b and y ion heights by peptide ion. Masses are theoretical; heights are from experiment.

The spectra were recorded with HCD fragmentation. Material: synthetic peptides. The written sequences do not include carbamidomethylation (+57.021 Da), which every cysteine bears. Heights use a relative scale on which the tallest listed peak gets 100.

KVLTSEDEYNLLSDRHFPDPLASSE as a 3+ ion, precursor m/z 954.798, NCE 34
148.060	41	y1
228.171	35	b2
235.092	70	y2
322.124	16	y3
341.255	35	b3
393.162	16	y4
442.302	11	b4
529.334	5	b5
533.259	3	b9^2
590.280	5	b10^2
603.298	100	y6
646.822	3	b11^2
658.377	8	b6
773.404	14	b7
815.378	32	y8
882.444	11	b15^2
902.447	16	b8
950.974	19	b16^2
962.447	11	y9
980.974	5	y17^2
1024.508	35	b17^2
1045.495	5	y18^2
1065.510	30	b9
1099.505	5	y10
1130.548	51	b19^2
1179.074	5	b20^2
1179.553	16	b10
1235.616	5	b21^2
1255.607	5	y11
1261.570	8	y22^2
1292.637	5	b11
1318.112	8	y23^2
1457.666	5	y13

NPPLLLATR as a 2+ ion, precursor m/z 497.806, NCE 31
175.119	6	y1
212.103	14	b2
276.167	4	y2
309.156	3	b3
347.204	14	y3
392.258	33	y7^2
422.240	2	b4
440.784	80	y8^2
460.288	25	y4
573.372	33	y5
686.456	18	y6
783.509	100	y7
880.561	1	y8

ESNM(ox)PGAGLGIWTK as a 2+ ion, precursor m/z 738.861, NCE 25
147.113	9	y1
248.160	13	y2
331.125	11	b3
434.240	21	y3
478.160	21	b4
500.285	6	y10^2
573.802	12	y11^2
604.345	12	y5
630.824	7	y12^2
774.451	25	y7
845.488	7	y8
902.509	11	y9
999.562	100	y10
1043.483	5	b11

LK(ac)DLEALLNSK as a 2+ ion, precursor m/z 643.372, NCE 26
147.113	1	y1
234.145	7	y2
284.197	55	b2
348.188	15	y3
399.224	25	b3
461.272	14	y4
512.308	7	b4
574.356	10	y5
586.830	25	y10^2
641.350	6	b5
645.393	21	y6
712.388	6	b6
774.436	23	y7
825.472	7	b7
887.520	20	y8
938.556	3	b8
1002.547	100	y9
1052.599	1	b9
1172.652	5	y10

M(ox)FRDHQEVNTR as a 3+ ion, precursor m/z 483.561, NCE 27
175.119	6	y1
245.143	2	y4^2
276.167	9	y2
352.153	34	b5^2
373.693	21	y6^2
390.210	34	y3
416.182	66	b6^2
442.223	19	y7^2
451.212	13	b3
480.703	60	b7^2
489.278	64	y4
530.237	9	b8^2
566.239	19	b4
577.787	9	y9^2
587.259	2	b9^2
618.321	100	y5
651.321	17	y10^2
703.298	74	b5
746.379	36	y6